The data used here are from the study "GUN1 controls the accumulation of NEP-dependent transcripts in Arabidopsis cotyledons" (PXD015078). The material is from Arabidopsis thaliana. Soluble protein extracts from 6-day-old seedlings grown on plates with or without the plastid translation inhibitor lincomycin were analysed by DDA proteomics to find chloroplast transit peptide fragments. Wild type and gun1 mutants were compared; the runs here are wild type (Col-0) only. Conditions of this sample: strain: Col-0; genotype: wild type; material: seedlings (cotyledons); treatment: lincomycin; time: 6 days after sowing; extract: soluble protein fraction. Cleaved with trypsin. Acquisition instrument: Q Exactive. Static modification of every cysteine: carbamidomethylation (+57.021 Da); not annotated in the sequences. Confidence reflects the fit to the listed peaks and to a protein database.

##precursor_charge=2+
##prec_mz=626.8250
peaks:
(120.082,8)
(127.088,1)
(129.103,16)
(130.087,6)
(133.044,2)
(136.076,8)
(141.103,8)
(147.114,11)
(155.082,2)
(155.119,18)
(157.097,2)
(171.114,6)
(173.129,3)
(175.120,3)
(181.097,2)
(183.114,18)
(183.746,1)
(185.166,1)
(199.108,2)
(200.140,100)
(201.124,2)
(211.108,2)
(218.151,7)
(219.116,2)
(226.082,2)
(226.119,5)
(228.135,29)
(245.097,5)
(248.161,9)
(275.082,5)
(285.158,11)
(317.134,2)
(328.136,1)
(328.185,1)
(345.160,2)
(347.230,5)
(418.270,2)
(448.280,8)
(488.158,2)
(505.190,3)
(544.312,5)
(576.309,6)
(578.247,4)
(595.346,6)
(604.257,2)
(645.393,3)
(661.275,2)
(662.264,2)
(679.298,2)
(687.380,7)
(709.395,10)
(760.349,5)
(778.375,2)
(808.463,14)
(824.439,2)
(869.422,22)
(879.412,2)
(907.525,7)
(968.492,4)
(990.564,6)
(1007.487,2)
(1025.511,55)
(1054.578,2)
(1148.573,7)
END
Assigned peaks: 147.114 [y1 +K], 248.161 [y2 +T], 347.230 [y3 +V], 448.280 [y4 +T], 595.346 [y5 +F], 709.395 [y6 +N], 869.422 [y7 +C], 968.492 [y8 +V], 1025.511 [y9 +G], 228.135 [b2 +NI], 285.158 [b3 +G], 129.103 [y1-H2O], 130.087 [y1-NH3], 211.108 [b2-NH3], 200.140 [a2], 157.097 [int(GV)], 171.114 [int(IG)], 173.129 [int(TV-CO)], 183.114 [int(TV-H2O)], 201.124 [int(TV)], 275.082 [int(CN)], 120.082 [immonium F], 133.044 [immonium C(cam)]
Peptide call: NIGVCNFTVTK
Assignment confidence: 99%
Mods: only the fixed ones | Elemental formula: C54H89N15O17S | Precursor mass error: +5.8 ppm | Neutral mass: 1251.635 Da | Residues the ladder does not order: N1-I2